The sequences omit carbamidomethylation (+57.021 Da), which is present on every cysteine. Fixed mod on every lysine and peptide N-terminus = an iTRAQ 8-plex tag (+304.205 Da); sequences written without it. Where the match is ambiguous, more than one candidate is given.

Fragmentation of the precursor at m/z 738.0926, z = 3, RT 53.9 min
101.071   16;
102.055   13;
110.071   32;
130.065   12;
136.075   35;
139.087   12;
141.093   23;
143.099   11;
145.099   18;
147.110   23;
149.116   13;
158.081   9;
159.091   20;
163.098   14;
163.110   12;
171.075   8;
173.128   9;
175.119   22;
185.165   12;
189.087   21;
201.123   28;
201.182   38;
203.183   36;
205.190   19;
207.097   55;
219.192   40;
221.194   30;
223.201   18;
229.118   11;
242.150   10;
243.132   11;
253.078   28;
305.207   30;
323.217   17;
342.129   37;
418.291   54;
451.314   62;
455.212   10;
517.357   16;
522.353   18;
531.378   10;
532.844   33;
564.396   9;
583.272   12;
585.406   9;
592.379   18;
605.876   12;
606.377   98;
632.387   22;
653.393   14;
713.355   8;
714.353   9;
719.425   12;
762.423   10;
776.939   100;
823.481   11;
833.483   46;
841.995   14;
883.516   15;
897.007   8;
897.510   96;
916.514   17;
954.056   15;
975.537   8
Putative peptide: LVDKFPEDLQLVTS
Match confidence: very strong
Other possibilities: none close
Chemical formula: C87[13C]14H166N22[15N]2O30; Precursor error: -2.4 ppm; Matched intensity: 44%; Backbone bonds with an ion: 11 of 13; Protein's organism: Penaeus vannamei; Termini: one end was not made by the enzyme; Order taken from the database: P6-E7, T13-S14
Peak annotations: b8²⁺ at 776.939, b5²⁺ at 606.377, b10²⁺ at 897.510, y2 at 207.097, b1 at 418.291, b9²⁺ at 833.483, int. PED at 342.129, b4²⁺ at 532.844, cleaved tag at 305.207, b3 at 632.387, y2-H2O at 189.087, imm(Q) at 101.071, b2 at 517.357, b11²⁺ at 954.056, imm(E) at 102.055, b7²⁺ at 719.425, int. PEDL at 455.212

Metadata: Organism(s): Penaeus vannamei. Sample conditions: material: hepatopancreas; treatment: white spot syndrome virus infection; time: 12 h post infection. The digest was prepared with trypsin. Measurements were performed with Q Exactive HF as the instrument.